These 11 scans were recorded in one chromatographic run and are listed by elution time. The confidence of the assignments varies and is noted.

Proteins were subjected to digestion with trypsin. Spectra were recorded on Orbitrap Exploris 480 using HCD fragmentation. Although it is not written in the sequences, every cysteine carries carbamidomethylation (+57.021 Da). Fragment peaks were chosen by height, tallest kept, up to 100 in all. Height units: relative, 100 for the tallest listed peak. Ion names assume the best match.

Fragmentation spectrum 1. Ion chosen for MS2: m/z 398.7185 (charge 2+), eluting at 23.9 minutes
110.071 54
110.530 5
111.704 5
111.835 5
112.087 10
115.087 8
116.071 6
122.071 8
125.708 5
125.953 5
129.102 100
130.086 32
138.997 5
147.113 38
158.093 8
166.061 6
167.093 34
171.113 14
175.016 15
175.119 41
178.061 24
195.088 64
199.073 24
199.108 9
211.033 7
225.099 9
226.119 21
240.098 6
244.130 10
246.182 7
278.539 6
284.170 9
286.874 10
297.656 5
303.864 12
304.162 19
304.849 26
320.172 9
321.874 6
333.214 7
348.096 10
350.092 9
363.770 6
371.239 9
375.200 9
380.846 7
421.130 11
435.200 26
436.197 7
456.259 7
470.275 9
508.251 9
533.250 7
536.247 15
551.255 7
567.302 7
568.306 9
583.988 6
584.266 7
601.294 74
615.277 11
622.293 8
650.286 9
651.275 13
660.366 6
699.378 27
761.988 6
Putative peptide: no confident match

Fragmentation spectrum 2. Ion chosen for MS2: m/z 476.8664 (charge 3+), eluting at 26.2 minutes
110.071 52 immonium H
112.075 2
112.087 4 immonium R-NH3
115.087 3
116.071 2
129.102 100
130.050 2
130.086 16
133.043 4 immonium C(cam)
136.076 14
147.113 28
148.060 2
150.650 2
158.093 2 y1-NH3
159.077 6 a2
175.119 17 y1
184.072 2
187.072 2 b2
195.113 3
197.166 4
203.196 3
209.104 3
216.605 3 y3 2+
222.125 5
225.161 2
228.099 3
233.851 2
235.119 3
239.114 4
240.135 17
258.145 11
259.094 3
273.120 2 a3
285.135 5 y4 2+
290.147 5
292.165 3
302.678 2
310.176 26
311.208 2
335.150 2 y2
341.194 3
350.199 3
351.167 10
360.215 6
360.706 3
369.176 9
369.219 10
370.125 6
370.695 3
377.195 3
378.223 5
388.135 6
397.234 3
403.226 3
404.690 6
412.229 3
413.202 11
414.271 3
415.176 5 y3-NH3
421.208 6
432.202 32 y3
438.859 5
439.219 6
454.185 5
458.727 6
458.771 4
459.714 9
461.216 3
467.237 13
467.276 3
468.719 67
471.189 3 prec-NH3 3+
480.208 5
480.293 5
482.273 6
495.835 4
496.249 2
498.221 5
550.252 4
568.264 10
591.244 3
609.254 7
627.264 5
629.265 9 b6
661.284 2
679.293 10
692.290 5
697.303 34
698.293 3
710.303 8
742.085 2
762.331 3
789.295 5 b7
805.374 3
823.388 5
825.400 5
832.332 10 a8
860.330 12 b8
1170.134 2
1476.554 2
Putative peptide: DANRGDCAHPCR (very likely)

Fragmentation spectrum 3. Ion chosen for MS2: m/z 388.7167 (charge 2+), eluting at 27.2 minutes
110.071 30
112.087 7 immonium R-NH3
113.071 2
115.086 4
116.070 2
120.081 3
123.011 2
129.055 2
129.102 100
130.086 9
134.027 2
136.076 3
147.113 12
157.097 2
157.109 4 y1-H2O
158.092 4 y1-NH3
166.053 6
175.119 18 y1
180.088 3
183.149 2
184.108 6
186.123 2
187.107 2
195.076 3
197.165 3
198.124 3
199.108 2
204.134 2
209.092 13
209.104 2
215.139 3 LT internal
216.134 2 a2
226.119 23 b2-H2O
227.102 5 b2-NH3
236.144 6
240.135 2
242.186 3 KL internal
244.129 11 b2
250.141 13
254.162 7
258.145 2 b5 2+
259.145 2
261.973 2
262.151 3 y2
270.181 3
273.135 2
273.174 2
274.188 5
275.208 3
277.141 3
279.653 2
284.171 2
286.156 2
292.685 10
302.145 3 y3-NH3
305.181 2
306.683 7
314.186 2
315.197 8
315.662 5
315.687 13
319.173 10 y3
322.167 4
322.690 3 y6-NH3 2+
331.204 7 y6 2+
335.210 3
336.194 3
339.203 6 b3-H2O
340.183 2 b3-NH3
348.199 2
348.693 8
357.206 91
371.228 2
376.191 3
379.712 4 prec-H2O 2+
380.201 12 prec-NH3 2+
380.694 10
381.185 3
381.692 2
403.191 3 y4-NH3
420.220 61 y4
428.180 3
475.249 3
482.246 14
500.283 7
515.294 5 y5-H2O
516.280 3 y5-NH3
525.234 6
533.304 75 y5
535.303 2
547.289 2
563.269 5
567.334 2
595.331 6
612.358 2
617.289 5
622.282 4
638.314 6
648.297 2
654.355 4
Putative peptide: DKLTGSR (very likely)

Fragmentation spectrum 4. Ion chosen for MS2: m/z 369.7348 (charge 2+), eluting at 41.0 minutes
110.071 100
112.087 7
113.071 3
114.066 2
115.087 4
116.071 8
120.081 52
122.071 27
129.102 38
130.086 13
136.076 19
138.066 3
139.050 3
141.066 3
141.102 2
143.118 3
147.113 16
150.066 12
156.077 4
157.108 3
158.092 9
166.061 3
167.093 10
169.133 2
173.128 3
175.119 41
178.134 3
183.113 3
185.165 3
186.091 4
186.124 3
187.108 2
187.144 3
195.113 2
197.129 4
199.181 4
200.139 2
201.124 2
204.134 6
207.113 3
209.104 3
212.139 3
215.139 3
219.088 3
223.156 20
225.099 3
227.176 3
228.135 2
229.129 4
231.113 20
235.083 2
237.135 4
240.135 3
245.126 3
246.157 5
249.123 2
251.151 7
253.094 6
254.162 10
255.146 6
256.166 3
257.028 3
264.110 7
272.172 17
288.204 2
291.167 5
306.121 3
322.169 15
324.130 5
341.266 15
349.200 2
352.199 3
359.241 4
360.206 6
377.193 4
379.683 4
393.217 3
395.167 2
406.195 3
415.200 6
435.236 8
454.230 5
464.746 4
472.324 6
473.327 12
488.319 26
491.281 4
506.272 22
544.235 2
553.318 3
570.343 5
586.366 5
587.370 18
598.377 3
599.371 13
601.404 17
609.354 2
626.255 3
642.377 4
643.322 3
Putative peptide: not identified

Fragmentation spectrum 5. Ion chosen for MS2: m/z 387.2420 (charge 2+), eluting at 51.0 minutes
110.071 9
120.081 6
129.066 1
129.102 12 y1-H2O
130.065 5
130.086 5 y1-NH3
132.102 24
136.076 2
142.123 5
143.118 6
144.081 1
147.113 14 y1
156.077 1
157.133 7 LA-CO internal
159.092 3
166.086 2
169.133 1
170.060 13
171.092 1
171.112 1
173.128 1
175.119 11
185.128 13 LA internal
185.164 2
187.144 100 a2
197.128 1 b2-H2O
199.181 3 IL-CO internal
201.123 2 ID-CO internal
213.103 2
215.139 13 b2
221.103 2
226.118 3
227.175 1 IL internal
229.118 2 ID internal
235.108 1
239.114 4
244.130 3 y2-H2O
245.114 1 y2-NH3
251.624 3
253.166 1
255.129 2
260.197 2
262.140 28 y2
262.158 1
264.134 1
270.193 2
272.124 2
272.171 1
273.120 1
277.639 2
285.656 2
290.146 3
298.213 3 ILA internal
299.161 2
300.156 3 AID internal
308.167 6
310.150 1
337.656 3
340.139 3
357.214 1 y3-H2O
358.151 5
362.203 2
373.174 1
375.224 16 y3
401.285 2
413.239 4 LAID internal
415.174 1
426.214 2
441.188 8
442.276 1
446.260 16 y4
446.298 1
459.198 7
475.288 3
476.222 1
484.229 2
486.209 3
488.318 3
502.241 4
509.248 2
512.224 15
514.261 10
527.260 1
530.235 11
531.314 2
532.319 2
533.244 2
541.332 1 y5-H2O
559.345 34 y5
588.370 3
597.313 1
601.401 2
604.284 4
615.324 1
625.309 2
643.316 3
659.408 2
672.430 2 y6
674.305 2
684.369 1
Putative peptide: TILAIDK (very likely)

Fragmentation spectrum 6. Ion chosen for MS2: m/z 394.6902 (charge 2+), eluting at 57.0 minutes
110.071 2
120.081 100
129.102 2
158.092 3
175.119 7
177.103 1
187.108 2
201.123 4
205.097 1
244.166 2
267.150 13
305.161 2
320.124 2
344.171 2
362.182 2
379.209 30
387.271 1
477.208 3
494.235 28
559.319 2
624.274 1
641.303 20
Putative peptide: no reliable match

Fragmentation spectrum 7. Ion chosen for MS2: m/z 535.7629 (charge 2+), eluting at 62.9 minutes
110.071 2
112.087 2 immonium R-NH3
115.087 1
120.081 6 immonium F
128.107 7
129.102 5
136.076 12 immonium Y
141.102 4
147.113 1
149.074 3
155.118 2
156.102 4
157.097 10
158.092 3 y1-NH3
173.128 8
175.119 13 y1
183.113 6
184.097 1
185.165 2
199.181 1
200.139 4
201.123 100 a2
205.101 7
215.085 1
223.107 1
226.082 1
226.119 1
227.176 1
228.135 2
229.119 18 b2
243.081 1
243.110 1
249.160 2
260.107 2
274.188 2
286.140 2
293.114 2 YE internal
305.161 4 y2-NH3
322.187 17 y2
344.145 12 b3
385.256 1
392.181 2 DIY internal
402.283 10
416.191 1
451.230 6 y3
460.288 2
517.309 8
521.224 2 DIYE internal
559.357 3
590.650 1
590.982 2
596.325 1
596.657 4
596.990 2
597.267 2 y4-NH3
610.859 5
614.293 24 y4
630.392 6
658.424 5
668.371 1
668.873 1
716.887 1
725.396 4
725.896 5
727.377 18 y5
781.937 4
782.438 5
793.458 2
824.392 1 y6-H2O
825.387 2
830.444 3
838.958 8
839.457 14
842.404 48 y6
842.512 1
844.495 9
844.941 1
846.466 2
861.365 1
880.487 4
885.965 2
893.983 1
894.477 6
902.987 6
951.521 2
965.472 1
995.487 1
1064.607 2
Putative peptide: DIDIYEFR (near certain)

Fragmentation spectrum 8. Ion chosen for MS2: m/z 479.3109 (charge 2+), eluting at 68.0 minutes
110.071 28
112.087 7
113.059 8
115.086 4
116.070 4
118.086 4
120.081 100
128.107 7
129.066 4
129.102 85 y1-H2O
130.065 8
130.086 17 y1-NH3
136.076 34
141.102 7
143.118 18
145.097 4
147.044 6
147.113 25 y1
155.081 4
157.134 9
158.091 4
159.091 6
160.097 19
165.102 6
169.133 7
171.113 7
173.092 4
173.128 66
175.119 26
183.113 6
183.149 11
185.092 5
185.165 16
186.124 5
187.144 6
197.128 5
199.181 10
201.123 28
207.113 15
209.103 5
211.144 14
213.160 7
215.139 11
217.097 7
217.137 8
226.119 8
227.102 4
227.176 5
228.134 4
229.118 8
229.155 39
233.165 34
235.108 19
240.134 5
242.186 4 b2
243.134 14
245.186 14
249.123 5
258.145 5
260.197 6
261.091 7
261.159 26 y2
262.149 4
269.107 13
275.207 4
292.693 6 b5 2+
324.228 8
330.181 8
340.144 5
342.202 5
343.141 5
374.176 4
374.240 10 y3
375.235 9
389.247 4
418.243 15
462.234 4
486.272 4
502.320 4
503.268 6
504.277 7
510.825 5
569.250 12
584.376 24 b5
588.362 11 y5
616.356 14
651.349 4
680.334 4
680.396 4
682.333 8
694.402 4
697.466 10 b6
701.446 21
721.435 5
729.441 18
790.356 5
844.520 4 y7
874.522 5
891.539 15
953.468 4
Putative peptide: IKQTILNK (toss-up)

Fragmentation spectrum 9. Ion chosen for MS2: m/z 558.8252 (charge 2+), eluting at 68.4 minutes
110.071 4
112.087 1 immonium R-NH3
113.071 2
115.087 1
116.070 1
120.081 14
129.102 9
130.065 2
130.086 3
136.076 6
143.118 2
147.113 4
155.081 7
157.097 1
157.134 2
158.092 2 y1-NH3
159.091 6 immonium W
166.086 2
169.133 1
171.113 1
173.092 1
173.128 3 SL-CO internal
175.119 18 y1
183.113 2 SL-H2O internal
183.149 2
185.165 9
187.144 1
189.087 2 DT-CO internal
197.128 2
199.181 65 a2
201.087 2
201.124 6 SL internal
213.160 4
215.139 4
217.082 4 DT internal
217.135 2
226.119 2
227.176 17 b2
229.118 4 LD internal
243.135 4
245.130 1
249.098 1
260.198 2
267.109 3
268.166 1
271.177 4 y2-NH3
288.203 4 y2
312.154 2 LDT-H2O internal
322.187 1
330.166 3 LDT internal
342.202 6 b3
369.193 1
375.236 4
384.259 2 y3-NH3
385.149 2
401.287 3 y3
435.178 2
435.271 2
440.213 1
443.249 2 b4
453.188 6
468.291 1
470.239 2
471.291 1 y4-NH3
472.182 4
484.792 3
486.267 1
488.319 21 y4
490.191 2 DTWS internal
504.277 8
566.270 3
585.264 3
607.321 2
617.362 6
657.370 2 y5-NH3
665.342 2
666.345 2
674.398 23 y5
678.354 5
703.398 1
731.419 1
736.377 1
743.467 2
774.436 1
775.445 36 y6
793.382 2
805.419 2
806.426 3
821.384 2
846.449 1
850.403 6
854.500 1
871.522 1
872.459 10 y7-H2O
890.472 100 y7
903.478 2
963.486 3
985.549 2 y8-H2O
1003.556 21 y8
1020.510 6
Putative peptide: LLDTWSLIR (near certain)
Apparently also in the isolation window: EHWLVAEGMLESLR (3+, m/z 557.29): 267.109 = b2; 375.236 = y3; 453.188 = b3; 504.277 = y4; 566.270 = b4; 617.362 = y5; 665.342 = b5; 736.377 = b6; 805.419 = y7

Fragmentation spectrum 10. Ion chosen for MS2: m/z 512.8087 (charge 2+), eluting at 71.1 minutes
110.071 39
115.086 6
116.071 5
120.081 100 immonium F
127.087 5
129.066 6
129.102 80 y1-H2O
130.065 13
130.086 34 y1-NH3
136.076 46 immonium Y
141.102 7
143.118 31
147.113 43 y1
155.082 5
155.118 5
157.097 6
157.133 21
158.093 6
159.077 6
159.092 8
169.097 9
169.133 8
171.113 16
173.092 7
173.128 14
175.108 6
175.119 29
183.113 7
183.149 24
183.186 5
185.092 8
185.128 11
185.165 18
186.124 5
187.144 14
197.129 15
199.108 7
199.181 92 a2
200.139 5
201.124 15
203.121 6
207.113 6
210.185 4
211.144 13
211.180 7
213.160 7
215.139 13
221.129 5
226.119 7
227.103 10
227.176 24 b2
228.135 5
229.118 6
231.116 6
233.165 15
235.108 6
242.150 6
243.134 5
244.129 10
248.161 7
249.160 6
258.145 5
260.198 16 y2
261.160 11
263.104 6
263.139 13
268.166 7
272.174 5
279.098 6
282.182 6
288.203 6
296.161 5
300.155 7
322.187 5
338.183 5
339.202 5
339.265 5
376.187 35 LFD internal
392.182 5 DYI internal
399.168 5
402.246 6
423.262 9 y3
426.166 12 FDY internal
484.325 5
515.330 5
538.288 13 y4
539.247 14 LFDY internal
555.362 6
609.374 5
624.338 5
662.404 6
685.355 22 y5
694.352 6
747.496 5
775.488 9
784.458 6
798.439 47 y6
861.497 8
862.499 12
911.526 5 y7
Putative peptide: LILFDYIK (near certain)

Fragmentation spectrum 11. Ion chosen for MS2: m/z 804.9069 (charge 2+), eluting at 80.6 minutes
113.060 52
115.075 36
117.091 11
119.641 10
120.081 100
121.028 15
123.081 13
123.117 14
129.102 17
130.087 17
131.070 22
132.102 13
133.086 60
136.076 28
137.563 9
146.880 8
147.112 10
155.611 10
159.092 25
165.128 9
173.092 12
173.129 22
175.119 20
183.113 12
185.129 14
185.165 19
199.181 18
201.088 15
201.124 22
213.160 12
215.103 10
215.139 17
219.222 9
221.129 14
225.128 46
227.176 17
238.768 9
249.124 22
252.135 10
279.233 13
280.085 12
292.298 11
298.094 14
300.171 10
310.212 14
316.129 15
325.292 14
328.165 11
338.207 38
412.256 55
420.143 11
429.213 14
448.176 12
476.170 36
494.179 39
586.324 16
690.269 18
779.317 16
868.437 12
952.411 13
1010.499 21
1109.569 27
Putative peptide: none found